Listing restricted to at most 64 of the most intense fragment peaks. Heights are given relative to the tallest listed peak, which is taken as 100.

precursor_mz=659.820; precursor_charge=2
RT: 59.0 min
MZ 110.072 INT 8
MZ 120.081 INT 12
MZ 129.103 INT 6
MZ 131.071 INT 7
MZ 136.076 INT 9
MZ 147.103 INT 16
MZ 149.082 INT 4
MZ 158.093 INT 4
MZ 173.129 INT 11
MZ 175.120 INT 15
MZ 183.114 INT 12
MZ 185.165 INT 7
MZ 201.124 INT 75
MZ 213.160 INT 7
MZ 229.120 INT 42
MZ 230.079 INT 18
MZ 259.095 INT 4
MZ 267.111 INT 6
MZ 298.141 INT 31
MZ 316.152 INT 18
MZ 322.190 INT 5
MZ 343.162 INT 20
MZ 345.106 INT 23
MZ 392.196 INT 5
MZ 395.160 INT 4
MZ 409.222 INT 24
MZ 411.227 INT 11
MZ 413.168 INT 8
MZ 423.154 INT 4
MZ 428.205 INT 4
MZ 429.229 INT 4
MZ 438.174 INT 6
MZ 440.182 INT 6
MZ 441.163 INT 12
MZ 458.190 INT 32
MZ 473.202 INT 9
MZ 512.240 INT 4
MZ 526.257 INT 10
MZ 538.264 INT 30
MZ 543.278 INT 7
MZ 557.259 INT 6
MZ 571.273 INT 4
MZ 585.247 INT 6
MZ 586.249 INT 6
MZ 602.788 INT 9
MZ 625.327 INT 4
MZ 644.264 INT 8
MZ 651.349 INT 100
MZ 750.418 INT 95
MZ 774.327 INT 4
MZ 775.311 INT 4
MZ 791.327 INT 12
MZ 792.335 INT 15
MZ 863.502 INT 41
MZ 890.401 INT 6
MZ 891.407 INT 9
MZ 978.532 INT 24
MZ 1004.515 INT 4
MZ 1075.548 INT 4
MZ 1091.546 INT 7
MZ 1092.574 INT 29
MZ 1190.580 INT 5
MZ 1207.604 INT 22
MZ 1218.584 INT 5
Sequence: DLSLVFGNHEST - near certain
Modified residues: none
Elemental formula: C57H87N15O21
Calculated mass: 1317.6201 Da
Matched intensity: 25%
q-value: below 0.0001
Protein's organism: Saccharomyces cerevisiae
Measured neutral mass: 1317.625 Da
Order not fixed by the main ion series: D1-L2, G7-N8, H9-T12
Annotated peaks: 110.072 imm(H) | 120.081 imm(F) | 201.124 a2 | 229.120 b2 | 298.141 b3-H2O | 316.152 b3 | 411.227 b4-H2O | 429.229 b4 | 438.174 internal-GNHE | 473.202 y4 | 644.264 y6 | 791.327 y7 | 890.401 y8

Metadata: This sample is of Saccharomyces cerevisiae origin. Enzyme used for proteolysis: trypsin. Dissociation method: HCD.